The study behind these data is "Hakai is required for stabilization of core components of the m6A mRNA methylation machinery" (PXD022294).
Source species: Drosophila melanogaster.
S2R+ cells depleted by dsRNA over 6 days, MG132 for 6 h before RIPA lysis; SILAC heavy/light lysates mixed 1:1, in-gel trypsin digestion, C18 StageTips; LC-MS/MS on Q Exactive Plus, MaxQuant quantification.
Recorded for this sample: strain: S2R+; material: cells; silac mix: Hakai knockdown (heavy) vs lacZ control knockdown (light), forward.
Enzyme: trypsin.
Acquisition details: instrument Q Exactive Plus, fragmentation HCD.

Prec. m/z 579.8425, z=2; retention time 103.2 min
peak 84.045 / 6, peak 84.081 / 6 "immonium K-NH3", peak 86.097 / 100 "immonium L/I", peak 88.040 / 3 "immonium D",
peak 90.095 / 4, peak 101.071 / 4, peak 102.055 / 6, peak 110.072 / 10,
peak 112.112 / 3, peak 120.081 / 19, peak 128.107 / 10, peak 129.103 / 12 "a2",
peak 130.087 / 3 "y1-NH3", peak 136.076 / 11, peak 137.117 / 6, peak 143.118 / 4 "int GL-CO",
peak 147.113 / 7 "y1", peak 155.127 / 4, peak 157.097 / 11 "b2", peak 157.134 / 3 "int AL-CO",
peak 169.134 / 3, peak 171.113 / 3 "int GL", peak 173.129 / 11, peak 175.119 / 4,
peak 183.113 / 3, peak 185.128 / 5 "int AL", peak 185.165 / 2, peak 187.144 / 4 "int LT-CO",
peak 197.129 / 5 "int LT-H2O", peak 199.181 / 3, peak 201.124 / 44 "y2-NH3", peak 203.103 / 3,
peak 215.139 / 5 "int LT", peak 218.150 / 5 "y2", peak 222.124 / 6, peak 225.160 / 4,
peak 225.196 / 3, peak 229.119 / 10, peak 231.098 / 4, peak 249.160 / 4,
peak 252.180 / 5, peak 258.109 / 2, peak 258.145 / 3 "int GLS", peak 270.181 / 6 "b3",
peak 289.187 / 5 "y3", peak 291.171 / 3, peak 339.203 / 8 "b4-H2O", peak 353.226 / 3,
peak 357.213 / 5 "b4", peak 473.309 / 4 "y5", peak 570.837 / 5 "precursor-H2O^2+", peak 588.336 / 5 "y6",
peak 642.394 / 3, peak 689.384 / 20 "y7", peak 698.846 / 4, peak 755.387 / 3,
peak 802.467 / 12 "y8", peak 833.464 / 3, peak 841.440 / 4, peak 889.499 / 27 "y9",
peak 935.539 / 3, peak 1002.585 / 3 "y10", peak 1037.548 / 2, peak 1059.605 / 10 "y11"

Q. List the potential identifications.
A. {"VGLSLTDALAAK": 0.99}

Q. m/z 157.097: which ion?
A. The annotation at m/z 157.097 is b2, which stands for the first 2 residues (VG), charge 1+.

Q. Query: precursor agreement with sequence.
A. The calculated m/z comes out at 579.8401, for an error of +4.2 ppm.